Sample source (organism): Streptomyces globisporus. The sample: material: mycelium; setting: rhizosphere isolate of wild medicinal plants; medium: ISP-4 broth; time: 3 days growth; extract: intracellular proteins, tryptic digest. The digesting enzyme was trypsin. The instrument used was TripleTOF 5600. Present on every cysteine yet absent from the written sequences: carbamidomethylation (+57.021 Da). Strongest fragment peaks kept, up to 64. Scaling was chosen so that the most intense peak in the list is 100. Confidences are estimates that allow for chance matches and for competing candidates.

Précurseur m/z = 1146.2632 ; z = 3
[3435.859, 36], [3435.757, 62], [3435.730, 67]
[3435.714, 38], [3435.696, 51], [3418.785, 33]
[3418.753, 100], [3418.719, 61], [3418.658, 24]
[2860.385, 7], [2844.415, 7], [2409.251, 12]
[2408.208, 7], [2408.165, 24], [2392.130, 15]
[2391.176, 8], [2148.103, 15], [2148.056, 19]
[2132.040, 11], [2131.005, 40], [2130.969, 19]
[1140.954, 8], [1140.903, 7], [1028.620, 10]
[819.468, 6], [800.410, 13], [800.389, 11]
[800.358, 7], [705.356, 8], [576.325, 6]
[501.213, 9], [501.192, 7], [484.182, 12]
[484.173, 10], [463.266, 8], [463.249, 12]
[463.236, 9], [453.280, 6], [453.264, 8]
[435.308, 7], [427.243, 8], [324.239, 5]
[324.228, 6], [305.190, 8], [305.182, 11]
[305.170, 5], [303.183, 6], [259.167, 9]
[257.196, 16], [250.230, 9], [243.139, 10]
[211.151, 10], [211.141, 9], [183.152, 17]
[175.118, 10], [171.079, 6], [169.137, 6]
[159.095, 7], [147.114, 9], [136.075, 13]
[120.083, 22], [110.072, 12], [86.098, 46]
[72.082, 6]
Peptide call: [+43.0058]-RGEDTISVTGNVLRDYLTDLFPILELGTSAK (very weak)
Measured neutral mass: 3435.768 Da
Fragment matches:
imm V: 72.082
imm L/I: 86.098
imm F: 120.083
imm Y: 136.075
y1: 147.114
y3: 305.182
int(PIL): 324.228
y5: 463.249
b4-NH3: 484.182
b4: 501.213
y6: 576.325
b19-H2O: 2131.005
b19-NH3: 2132.040
b21-H2O: 2391.176
b21: 2409.251
b25-NH3: 2844.415